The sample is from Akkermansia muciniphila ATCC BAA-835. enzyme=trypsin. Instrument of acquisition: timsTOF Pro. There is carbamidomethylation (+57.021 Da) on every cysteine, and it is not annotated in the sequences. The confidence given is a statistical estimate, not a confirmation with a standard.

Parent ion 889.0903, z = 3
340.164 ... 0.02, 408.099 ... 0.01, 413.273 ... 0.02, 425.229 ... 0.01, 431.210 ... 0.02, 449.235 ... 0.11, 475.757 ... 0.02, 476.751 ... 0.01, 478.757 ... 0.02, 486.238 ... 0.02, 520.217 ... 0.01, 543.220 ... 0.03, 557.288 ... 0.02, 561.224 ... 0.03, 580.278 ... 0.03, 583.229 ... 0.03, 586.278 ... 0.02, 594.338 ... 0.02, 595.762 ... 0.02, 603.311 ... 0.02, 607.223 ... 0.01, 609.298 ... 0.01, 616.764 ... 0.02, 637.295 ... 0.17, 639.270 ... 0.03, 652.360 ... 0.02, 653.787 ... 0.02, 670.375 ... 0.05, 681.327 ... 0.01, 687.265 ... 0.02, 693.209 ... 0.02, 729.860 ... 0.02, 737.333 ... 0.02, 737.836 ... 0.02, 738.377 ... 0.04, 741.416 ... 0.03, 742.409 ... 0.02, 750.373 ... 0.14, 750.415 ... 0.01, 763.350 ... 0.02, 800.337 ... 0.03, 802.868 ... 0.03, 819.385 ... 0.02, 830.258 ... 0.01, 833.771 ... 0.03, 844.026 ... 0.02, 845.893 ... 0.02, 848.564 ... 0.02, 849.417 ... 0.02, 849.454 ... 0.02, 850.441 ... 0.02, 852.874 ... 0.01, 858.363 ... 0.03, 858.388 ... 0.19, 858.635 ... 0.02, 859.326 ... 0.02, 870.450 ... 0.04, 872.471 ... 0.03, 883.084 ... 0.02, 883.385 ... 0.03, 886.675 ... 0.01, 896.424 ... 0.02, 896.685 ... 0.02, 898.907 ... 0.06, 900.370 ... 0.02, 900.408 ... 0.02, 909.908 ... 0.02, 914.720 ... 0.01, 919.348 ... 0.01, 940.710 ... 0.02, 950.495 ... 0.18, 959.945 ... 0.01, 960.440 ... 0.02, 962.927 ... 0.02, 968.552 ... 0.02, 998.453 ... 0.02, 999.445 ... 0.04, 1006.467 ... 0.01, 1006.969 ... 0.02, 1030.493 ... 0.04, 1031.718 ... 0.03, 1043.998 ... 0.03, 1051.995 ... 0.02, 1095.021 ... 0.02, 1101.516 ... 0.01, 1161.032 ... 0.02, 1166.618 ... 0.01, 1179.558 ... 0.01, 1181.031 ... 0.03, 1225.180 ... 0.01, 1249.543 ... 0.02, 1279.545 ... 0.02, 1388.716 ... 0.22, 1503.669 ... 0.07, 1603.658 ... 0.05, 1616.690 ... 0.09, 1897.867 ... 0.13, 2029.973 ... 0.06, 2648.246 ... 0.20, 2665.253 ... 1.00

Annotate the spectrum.
449.24: y_5, 580.28: y_6, 637.30: y_7, 750.37: y_8, 849.45: y_9, 425.23: y_9(2+), 950.50: y_10, 475.76: y_10(2+), 1388.72: y_14, 738.38: y_15(2+), 962.93: y_18(2+), 998.45: y_19(2+), 557.29: b_5, 670.38: b_6, 741.42: b_7, 870.45: b_8, 1030.49: b_9, 595.76: b_10(2+), 639.27: b_11(2+), 1616.69: b_14, 858.39: b_15(2+), 729.86: y_15-NH3(2+), 652.36: b_6-H2O, 800.34: b_14-NH3(2+), 900.41: b_16-NH3(2+), 1897.87: b_17-H2O, 1006.47: b_18-NH3(2+), 1179.56: b_22-NH3(2+), 883.08: prec-H2O(3+), 2665.25: prec, 408.10: int(CCS), 413.27: int(VTVI), 1006.97: b_18-NH3(2+) isotope

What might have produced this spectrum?
KVEEALAECCSPQNVTVIGMTGSGK (99%)

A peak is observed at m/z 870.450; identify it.
The ion b_8 gives the peak at m/z 870.450; it corresponds to the first 8 residues (KVEEALAE), charge 1+.